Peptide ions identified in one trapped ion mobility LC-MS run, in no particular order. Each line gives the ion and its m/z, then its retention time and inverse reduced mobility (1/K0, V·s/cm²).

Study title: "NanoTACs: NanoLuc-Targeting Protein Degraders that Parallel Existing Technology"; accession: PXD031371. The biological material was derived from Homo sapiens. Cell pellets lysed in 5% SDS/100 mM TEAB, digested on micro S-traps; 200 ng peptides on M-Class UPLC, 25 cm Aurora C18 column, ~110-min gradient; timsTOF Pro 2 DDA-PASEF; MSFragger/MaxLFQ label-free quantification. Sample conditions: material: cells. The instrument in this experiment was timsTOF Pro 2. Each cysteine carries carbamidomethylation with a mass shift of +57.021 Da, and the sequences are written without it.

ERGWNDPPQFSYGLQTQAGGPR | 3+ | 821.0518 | 78.7 min | 0.929
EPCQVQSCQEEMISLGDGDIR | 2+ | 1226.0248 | 83.8 min | 1.226
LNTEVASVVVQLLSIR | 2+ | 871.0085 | 114.9 min | 1.093
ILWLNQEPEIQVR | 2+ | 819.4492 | 94.8 min | 1.056
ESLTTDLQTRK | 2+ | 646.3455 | 41.0 min | 0.928
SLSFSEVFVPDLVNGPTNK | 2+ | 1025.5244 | 104.4 min | 1.169
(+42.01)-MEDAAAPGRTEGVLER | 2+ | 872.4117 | 67.5 min | 1.084
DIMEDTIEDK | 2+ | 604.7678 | 64.8 min | 0.874
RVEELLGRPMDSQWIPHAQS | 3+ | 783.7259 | 83.8 min | 0.922
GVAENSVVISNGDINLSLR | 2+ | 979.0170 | 89.5 min | 1.128
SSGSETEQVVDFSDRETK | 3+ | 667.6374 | 54.8 min | 0.882
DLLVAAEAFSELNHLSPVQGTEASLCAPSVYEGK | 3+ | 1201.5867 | 111.5 min | 1.207
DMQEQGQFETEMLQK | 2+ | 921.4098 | 75.9 min | 1.077
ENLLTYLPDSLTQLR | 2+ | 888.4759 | 107.7 min | 1.092
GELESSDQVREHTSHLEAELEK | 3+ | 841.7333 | 63.5 min | 0.999
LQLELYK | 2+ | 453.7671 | 67.0 min | 0.796
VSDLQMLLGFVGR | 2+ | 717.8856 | 110.0 min | 0.960
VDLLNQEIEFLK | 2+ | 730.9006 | 101.7 min | 1.017
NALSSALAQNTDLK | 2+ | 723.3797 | 70.5 min | 1.021
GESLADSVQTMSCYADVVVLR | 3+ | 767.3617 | 106.4 min | 0.985
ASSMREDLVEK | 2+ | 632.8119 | 37.0 min | 0.919
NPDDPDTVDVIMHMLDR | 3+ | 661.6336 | 106.6 min | 0.918
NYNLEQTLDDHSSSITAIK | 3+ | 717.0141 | 80.3 min | 0.877
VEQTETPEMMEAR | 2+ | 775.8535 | 51.4 min | 0.980
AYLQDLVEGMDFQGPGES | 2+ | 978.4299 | 108.5 min | 1.126
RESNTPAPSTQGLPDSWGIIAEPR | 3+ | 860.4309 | 87.8 min | 0.929
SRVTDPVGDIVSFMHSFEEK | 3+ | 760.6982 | 107.6 min | 0.971
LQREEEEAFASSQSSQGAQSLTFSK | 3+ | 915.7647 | 67.8 min | 0.971
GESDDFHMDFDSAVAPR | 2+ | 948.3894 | 79.3 min | 1.054
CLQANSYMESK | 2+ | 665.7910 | 44.9 min | 0.948
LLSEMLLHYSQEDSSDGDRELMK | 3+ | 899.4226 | 89.1 min | 1.070
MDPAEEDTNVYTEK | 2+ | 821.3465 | 53.6 min | 1.020
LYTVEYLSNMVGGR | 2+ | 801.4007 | 95.3 min | 1.030
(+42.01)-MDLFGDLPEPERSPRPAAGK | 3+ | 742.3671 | 93.4 min | 0.939
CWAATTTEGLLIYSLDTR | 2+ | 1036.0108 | 104.7 min | 1.192
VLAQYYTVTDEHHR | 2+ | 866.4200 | 46.7 min | 1.111
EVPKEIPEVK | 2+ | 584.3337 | 61.7 min | 0.890
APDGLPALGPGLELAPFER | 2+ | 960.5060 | 105.5 min | 1.125
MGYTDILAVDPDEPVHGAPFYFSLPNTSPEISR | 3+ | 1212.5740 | 109.3 min | 1.128
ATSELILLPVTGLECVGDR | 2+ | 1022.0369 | 106.1 min | 1.161